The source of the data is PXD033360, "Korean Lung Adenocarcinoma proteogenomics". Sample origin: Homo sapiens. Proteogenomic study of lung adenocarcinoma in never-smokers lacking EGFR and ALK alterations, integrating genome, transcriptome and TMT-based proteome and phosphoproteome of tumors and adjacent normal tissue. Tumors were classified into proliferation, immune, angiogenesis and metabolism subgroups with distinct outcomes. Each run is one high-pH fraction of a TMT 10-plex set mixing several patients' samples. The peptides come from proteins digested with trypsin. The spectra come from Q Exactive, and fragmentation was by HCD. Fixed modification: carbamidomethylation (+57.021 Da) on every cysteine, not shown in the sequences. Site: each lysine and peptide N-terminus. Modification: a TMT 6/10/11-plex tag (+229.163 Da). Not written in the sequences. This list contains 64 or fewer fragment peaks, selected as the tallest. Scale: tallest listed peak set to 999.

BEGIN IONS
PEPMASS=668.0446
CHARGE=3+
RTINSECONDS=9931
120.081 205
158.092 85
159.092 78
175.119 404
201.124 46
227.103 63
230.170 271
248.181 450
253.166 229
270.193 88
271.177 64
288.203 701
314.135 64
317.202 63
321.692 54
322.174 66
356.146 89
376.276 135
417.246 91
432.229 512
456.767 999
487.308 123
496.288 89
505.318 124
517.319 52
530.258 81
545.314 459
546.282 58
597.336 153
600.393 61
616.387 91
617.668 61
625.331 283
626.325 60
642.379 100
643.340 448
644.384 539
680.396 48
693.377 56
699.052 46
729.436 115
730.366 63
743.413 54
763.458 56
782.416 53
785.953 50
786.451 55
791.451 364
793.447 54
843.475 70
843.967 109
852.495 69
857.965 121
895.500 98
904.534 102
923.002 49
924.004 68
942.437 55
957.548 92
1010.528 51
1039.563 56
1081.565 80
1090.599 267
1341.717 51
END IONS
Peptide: SDLVFLADLRPEEIR, firm
Elemental formula: C87[13C]4H149N22[15N]O27
Calculated mass: 2001.1098 Da
Matched intensity: 73%
Bond coverage: 11 of 14
Source protein: Carbohydrate sulfotransferase 14 (CHST14, Q8NCH0)
Species: Homo sapiens
Order taken from the database: A7-D8, L9-R10, P11-E12
Fragment matches: 175.119 y1 | 288.203 y2 | 417.246 y3 | 643.340 y5 | 322.174 y5^2 | 456.767 y7^2 | 785.953 y13^2 | 317.202 b1 | 432.229 b2 | 545.314 b3 | 644.384 b4 | 791.451 b5 | 904.534 b6 | 1090.599 b8 | 680.396 b10^2 | 793.447 b12^2 | 857.965 b13^2 | 158.092 y1-NH3 | 270.193 y2-H2O | 271.177 y2-NH3 | 625.331 y5-H2O | 782.416 y6-NH3 | 895.500 y7-NH3 | 1010.528 y8-NH3 | 1081.565 y9-NH3 | 597.336 y10-H2O^2 | 1341.717 y11-NH3 | 517.319 a3 | 616.387 a4 | 763.458 a5 | 227.103 int PE | 356.146 int PEE | 496.288 int LRPE | 120.081 imm F | 230.170 intact tag | 786.451 y13^2 13C